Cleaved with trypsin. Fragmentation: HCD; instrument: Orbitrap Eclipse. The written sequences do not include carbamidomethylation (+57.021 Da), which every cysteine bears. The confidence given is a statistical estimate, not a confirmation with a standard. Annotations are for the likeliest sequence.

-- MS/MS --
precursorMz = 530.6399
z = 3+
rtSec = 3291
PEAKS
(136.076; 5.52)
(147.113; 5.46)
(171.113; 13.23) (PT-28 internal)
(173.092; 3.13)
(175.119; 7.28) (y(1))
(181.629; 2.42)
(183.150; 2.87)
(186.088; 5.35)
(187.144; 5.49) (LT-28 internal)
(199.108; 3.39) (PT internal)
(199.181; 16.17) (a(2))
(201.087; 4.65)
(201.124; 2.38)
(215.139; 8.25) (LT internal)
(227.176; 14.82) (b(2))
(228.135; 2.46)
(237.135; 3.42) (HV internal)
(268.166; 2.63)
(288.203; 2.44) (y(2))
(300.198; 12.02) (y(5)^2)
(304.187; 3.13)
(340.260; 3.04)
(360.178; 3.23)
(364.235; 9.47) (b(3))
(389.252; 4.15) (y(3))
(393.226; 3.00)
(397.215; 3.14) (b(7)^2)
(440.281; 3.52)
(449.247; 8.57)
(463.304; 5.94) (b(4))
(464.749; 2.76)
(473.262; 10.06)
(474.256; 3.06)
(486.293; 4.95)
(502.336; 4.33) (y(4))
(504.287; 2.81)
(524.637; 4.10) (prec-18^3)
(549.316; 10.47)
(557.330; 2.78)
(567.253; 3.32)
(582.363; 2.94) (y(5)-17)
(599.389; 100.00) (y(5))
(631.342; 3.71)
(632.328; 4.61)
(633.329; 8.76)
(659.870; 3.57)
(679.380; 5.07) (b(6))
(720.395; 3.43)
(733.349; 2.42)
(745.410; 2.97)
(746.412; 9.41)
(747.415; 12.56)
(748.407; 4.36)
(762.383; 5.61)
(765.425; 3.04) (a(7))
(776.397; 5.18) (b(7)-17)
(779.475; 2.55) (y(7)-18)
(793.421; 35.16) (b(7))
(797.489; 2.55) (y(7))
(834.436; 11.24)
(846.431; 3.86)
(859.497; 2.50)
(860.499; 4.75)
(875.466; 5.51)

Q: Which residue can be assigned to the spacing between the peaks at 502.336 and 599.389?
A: With a residue mass of 97.053, proline (P) matches the gap of 97.053.

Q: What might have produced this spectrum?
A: ILHVSENPTPLTIR (prob. 99%)
Probable co-eluting peptide: LLNYAPLEK/2 at m/z 530.81, with 147.113 y(1), 486.293 y(4), 504.287 b(4), 557.330 y(5), 720.395 y(6), 834.436 y(7)